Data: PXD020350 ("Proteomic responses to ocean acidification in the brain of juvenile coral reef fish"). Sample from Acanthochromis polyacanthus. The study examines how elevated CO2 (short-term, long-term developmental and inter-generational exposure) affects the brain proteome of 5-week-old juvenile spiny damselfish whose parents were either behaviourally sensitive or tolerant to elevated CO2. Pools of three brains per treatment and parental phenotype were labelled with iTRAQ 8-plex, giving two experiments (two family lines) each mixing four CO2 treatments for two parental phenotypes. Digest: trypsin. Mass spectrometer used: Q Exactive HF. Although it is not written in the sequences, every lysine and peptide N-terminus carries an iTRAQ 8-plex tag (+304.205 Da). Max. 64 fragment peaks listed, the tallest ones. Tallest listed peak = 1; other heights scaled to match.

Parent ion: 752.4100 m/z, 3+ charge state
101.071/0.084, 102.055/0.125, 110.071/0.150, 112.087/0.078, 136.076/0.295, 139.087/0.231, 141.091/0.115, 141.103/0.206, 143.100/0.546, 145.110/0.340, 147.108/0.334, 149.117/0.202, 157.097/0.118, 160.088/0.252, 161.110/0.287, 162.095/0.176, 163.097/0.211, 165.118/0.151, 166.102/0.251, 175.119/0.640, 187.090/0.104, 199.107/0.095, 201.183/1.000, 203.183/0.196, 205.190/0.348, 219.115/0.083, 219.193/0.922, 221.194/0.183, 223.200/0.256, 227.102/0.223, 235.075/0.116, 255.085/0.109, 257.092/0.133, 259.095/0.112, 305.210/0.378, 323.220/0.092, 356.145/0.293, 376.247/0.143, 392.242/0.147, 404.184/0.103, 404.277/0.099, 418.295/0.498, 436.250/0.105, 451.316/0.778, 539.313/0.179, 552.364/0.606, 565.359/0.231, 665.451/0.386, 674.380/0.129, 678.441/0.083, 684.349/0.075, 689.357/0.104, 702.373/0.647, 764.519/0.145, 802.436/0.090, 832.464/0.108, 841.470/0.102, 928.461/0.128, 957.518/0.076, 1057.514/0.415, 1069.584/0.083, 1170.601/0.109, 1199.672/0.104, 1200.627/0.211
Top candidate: SFYPEEISSM(+15.99)VLTK
Match confidence: 99%
Chemical formula: C88[13C]14H163N21[15N]2O31S | Calculated mass: 2254.2016 Da | Precursor mass error: +2.9 ppm | Bonds covered: 10 of 13 | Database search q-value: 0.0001 | From protein: Heat shock protein 8 (A0A3Q1G0U8) | Protein positions: 113-126 | Precursor neutral mass: 2254.208 Da | Order not fixed by the main ion series: P4-E5, S8-M10
Peaks accounted for:
* 451.316 = y(1) +K
* 552.364 = y(2) +T
* 665.451 = y(3) +L
* 764.519 = y(4) +V
* 392.242 = b(1) +S
* 539.313 = b(2) +F
* 702.373 = b(3) +Y
* 928.461 = b(5) +PE
* 1057.514 = b(6) +E
* 1170.601 = b(7) +I
* 674.380 = a(3)
* 356.145 = int(PEE)
* 102.055 = Imm-E
* 136.076 = Imm-Y
* 305.210 = intact tag